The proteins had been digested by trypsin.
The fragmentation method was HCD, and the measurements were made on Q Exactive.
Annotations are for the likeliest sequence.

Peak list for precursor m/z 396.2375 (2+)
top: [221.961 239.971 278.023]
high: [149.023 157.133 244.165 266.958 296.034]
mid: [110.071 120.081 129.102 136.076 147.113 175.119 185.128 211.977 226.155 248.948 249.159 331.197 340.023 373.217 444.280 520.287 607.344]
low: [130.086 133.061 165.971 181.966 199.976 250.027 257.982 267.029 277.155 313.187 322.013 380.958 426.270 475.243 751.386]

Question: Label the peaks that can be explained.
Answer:
a(2) 157.133
y(2) 244.165
y(5) 607.344
Y immonium 136.076
y(3) 331.197
y(1)-H2O 129.102
y(1) 147.113
b(2) 185.128
y(4) 444.280
y(2)-H2O 226.155
y(4)-H2O 426.270
y(1)-NH3 130.086
y(3)-H2O 313.187

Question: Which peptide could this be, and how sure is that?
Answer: ALYLSPK (confidence 0.99)